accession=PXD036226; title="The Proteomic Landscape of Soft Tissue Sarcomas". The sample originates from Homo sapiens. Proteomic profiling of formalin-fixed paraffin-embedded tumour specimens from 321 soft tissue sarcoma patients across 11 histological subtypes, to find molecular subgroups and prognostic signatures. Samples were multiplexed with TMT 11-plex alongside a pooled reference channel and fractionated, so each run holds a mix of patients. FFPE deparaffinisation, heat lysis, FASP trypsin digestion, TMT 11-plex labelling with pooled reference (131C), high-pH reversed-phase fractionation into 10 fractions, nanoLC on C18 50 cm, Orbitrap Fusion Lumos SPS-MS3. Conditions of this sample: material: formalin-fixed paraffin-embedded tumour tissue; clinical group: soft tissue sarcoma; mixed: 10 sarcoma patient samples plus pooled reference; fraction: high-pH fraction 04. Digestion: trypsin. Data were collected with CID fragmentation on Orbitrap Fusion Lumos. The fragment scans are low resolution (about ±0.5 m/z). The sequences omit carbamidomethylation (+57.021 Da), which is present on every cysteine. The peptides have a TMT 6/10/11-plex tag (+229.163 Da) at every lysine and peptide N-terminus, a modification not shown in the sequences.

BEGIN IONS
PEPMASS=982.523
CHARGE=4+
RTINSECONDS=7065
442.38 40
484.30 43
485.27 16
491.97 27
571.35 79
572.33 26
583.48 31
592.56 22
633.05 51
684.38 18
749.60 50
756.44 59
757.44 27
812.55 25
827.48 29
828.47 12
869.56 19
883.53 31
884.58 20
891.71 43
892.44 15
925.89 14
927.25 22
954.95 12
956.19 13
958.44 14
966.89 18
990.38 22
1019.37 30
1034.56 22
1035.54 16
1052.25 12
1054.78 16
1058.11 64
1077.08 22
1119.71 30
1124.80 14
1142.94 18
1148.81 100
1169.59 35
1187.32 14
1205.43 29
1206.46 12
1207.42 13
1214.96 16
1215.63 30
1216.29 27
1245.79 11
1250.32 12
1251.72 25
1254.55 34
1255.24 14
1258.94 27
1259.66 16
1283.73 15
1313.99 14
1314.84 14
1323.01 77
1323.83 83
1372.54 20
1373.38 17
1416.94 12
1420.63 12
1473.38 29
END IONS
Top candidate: AQAALQAVN[+0.9840]SVQSGNLALAASAAAVDAGM[+15.9949]AMAGQSPVLR, probability 30%; or AQAALQAVNSVQSGN[+0.9840]LALAASAAAVDAGM[+15.9949]AMAGQSPVLR, probability 20%; or AQAALQAVNSVQSGNLALAASAAAVDAGM[+15.9949]AMAGQSPVLR via the M+1 peak, probability 10%; or AQAALQAVNSVQ[+0.9840]SGNLALAASAAAVDAGM[+15.9949]AMAGQSPVLR, probability 5%
Observed mass: 3926.063 Da
Annotated peaks under the best match:
y4 484.30
y7 +GQS 756.44
y8 +A 827.48
y9 +M 958.44
y27++ 1258.94
y28++ +Q 1323.01
y29++ +V 1372.54
y31++ +N[+0.9840]S 1473.38
b5 684.38
b6 +Q 812.55
b7 +A 883.53
b7++ 442.38
b11 1283.73
b19++ 1019.37
b23++ 1169.59
b24++ +A 1205.43
b25++ +V 1254.55
b25-H2O++ 1245.79
y5 or b4 571.35
y4 13C 485.27
y7 13C 757.44
y8 13C 828.47
b7 13C 884.58